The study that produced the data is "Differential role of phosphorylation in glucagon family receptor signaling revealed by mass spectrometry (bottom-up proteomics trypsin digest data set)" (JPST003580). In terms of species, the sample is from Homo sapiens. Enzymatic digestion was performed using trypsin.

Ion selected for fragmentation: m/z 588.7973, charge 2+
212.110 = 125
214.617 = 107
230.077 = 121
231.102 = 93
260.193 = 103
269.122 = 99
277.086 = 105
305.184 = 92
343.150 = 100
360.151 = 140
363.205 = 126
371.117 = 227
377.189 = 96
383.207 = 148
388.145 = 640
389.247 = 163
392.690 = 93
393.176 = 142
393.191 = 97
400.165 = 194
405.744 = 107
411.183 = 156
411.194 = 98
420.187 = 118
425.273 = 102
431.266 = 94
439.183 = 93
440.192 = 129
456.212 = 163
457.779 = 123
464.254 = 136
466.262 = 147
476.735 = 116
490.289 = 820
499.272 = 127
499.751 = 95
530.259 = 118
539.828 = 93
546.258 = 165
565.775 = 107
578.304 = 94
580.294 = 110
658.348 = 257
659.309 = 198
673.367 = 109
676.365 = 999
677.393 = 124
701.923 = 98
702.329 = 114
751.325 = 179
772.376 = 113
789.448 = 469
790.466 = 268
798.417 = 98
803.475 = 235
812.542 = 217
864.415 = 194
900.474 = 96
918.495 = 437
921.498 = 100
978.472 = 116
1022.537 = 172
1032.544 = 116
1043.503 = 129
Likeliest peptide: (+57.02)-SNELWTEIK 0.85
Modifications: carbamidomethylation on the N-terminus
Formula: C52H81N13O18
Theoretical neutral mass: 1175.5823 Da
Error: -1.9 ppm
Matched intensity: 41%
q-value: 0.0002
Protein: Exportin-2 (CSE1L, P55060)
Observed mass: 1175.580 Da
Residues whose order the peaks leave open: T6-E7, I8-K9
Peaks accounted for: y2 = 260.193, a3 = 360.151, b3-NH3 = 371.117, b3 = 388.145, y4 = 490.289, internal-ELWT = 530.259, precursor-NH3 2+ = 580.294, y5-H2O = 658.348, y5 = 676.365, y6 = 789.448, y7-H2O = 900.474, y7 = 918.495, y8 = 1032.544